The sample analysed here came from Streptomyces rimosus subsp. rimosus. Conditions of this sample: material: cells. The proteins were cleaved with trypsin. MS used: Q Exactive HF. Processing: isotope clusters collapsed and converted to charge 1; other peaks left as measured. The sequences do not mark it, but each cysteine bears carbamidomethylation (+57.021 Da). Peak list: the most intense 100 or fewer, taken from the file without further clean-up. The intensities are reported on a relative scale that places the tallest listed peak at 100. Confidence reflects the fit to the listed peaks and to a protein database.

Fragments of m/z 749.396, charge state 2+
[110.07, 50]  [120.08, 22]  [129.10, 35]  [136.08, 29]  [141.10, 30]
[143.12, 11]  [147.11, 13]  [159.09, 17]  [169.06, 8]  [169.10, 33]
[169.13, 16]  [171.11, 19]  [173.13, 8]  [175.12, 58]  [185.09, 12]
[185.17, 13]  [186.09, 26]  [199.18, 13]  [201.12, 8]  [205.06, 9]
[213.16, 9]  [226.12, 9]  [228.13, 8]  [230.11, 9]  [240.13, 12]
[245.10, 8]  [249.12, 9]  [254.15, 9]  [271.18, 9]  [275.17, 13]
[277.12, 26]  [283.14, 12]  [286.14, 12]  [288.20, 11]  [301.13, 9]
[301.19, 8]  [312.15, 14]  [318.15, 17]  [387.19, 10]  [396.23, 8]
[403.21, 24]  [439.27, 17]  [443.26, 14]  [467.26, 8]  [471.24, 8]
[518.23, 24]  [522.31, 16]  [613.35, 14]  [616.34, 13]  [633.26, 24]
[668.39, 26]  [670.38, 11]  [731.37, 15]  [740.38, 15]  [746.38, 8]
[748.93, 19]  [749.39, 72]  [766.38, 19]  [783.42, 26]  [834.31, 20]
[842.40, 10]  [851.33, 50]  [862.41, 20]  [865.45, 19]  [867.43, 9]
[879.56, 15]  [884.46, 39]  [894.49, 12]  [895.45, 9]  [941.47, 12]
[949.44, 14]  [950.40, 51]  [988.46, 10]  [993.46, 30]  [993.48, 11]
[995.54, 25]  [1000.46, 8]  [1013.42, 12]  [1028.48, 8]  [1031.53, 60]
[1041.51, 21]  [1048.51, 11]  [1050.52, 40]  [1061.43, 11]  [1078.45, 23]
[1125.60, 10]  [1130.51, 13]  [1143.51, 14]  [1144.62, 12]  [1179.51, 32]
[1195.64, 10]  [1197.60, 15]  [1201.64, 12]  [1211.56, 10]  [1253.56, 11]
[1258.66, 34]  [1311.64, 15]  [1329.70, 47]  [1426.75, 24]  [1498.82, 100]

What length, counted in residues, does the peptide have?
Residues: 15.

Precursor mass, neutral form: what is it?
Subtract 1.00728 from the m/z and multiply the result by 2: 1496.777 Da.

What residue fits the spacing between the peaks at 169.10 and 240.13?
A difference of 71.03 is observed; it matches alanine (A), residue mass 71.04.

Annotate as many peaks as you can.
175.12 -> y1 +R, 288.20 -> y2 +L, 668.39 -> y6, 783.42 -> y7 +D, 884.46 -> y8 +T, 1031.53 -> y9 +F, 1144.62 -> y10 +L, 1201.64 -> y11 +G, 1258.66 -> y12 +G, 1329.70 -> y13 +A, 1426.75 -> y14 +P, 169.10 -> b2 +AP, 240.13 -> b3 +A, 467.26 -> b6 +GGL, 271.18 -> y2-NH3, 867.43 -> y8-NH3, 141.10 -> a2, 439.27 -> a6, 749.39 -> p^2+, 186.09 -> internal AGG, 226.12 -> internal PAG, 228.13 -> internal GGL, 283.14 -> internal PAGG, 396.23 -> internal PAGGL, 110.07 -> imm(H), 120.08 -> imm(F)

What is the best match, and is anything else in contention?
APAGGLFTDAATHLR, 0.99